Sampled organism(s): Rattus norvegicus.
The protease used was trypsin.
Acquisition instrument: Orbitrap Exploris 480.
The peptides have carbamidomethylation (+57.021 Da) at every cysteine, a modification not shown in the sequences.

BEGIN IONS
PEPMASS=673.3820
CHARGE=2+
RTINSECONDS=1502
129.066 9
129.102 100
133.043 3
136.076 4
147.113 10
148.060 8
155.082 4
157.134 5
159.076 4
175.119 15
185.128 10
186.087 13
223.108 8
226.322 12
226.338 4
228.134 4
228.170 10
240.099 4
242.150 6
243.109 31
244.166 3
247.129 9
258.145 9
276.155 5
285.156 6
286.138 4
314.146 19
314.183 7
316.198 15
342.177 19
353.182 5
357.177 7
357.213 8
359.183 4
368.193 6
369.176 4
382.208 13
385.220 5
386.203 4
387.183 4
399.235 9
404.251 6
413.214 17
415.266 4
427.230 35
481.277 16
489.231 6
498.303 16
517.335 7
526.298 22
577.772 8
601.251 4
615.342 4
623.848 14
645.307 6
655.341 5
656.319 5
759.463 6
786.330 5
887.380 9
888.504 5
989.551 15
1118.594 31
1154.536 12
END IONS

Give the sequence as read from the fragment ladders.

For the precursor at m/z 673.3820 in charge state 2+, the neutral mass is 1344.749 Da.

y ions in order from the C-terminus, measured from water plus a proton (19.018):
y1 147.113: +128.095 = K
y2 276.155: +129.042 = E
y3 404.251: +128.096 = K
y4 517.335: +113.084 = L/I
y6 759.463: +242.128 = a mass that would fit E + L/I, or K + N
y7 888.504: +129.041 = E
y8 989.551: +101.047 = T
y9 1118.594: +129.043 = E
Subtracting the last y ion from MH+: 227.16 = a mass that would fit K + V

b ions read from the N-terminal end; the starting point is a proton (1.007):
b2 228.170: +227.163 = a mass that would fit K + V
b3 357.213: +129.043 = E

Sequence with mass gaps: (227.163 Da)ETE(242.128 Da)LKEK. L stands for leucine or isoleucine, which have the same mass.

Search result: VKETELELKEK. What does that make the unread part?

VK weighs 227.163, for the gap of 227.163.
LE weighs 242.127, for the gap of 242.128.
Its calculated mass is 1344.750 Da, and the precursor gives 1344.749.

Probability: 0.99
Peak labels: 129.102 -> y1-18, 147.113 -> y1, 228.170 -> b2, 258.145 -> y2-18, 276.155 -> y2, 357.213 -> b3, 404.251 -> y3, 517.335 -> y4, 623.848 -> y10(2+), 759.463 -> y6, 888.504 -> y7, 989.551 -> y8, 1118.594 -> y9